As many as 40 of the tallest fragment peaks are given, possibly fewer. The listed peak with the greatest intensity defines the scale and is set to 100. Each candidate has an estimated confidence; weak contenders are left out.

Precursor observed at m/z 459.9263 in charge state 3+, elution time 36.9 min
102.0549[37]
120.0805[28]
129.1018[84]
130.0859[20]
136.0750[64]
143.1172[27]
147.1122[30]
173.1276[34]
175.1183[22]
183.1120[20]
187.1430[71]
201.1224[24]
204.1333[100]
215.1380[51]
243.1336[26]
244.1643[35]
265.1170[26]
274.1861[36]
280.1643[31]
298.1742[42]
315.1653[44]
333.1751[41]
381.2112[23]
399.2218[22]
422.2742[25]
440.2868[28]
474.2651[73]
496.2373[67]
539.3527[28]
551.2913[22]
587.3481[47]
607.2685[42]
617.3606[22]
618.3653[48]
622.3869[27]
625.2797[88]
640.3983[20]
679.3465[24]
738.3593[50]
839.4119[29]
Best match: KLPTVTLEYEGK
Reliability: 0.99
Lower-ranked matches: n/a
PTMs: none
Molecular formula: C63H104N14O20
Calculated mass: 1376.7551 Da
Precursor error: +1.4 ppm
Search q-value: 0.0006
Neutral mass: 1376.757 Da
Residues the ladder does not order: K1-T4
Peaks accounted for:
| m/z | ion |
|---|---|
| 147.1122 | y1 |
| 204.1333 | y2 |
| 333.1751 | y3 |
| 496.2373 | y4 |
| 625.2797 | y5 |
| 738.3593 | y6 |
| 839.4119 | y7 |
| 440.2868 | b4 |
| 539.3527 | b5 |
| 640.3983 | b6 |
| 129.1018 | y1-H2O |
| 130.0859 | y1-NH3 |
| 315.1653 | y3-H2O |
| 607.2685 | y5-H2O |
| 422.2742 | b4-H2O |
| 622.3869 | b6-H2O |
| 173.1276 | TV-CO internal |
| 183.1120 | TV-H2O internal |
| 187.1430 | TL-CO internal |
| 201.1224 | TV internal |
| 215.1380 | TL internal |
| 243.1336 | LE internal |
| 280.1643 | PTV-H2O internal |
| 298.1742 | PTV internal |
| 399.2218 | PTVT internal |
| 102.0549 | E immonium |
| 136.0750 | Y immonium |

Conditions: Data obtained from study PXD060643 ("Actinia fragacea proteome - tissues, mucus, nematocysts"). The sample derives from Actinia fragacea. Experimental condition: extract: SDT buffer protein extract, trypsin digest. Peptides were produced with trypsin as the protease. What were the spectra measured on? Q Exactive HF.